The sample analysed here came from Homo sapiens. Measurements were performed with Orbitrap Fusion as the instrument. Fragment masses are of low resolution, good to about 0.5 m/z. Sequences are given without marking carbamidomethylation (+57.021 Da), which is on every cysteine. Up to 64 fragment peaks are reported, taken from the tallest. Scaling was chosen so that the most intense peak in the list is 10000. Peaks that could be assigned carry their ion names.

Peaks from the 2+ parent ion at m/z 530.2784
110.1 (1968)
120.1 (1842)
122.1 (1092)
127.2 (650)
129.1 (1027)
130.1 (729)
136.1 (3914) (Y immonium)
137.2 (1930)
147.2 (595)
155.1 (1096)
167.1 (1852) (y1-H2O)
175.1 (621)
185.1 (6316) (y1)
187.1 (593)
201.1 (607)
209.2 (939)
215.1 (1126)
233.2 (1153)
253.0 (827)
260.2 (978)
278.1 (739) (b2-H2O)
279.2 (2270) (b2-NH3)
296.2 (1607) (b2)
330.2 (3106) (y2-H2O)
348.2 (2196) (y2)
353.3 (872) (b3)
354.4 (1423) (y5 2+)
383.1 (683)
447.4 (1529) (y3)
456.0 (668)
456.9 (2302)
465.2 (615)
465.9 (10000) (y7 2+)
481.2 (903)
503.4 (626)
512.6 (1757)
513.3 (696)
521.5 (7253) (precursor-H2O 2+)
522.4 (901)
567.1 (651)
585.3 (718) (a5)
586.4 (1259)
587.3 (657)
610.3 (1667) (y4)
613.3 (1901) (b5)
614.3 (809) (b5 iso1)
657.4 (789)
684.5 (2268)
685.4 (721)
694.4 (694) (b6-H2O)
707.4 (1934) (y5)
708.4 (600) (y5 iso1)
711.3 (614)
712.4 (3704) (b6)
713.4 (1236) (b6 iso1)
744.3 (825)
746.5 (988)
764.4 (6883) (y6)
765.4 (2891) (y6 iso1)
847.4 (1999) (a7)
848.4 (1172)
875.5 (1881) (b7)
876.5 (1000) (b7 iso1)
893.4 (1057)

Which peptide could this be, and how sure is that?
ER[+10.0083]GPYVYR[+10.0083]
Chance of being right: 99%

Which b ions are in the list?
b2, b3, b5, b6 and b7.